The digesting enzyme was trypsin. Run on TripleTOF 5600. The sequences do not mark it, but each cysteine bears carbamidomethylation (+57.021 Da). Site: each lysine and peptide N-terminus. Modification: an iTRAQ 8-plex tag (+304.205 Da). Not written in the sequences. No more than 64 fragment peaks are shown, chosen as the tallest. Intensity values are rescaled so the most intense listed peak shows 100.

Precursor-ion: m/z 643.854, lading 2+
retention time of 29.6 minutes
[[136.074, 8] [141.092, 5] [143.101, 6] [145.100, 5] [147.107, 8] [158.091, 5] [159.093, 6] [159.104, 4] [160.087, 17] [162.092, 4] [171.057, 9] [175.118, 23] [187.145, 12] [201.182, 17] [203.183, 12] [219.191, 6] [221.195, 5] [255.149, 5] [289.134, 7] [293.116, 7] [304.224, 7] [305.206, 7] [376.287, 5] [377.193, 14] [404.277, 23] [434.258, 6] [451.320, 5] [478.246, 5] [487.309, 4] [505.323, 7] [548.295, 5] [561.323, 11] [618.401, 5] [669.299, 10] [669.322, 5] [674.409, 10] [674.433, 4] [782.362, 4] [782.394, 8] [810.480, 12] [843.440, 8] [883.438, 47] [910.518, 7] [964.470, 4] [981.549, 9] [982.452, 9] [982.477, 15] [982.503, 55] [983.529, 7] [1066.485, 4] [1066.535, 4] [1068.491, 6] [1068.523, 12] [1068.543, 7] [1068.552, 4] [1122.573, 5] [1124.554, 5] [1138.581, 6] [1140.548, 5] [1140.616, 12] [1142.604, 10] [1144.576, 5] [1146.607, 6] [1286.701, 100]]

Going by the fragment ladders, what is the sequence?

Precursor (2+) at m/z 643.854: neutral mass 1285.693 Da.

y series read C-terminus first; origin at water plus a proton (19.018):
y1 175.118: +156.100 = R
y3 377.193: +202.075 = a gap (could be A + M, or D + S, in either order)
y5 669.299: +292.106 = a gap (could be E + Y, in either order)
y6 782.394: +113.095 = L/I
y7 883.438: +101.044 = T
The whole peptide (MH+) lies 403.26 above the last y ion, matching V with the terminal +304.21

Series: b; read from: N-terminus; start: a proton (1.007):
b1 404.277: +403.270 = V with the terminal +304.21
b2 505.323: +101.046 = T
b3 618.401: +113.078 = L/I
b5 910.518: +292.117 = a gap (could be E + Y, in either order)
b6 981.549: +71.031 = A
Taking water and the last b ion from MH+ leaves 287.14 = a gap (could be M + R, or T + W, in either order)

Across the two ladders, b 981.549 to the complement of y 175.118: 131.04 = M

Reading, N- to C-terminus: VTL<gap 292.117>AMR (unresolved stretches are given as masses). Read L as L or I.

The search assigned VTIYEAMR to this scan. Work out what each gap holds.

YE weighs 292.106, for the gap of 292.117.
Calculated mass 1285.701 Da; observed 1285.693 Da.

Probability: 99%
Peak annotations: prec+ at 1286.701; y7+ at 883.438; b1+ at 404.277; y1+ at 175.118; y3+ at 377.193; y5+ at 669.299; b6+ at 981.549; y6+ at 782.394; imm. Y at 136.074; y2-NH3+ at 289.134; b5+ at 910.518; b2+ at 505.323; y1-NH3+ at 158.091; a1+ at 376.287; b3+ at 618.401; b2-H2O+ at 487.309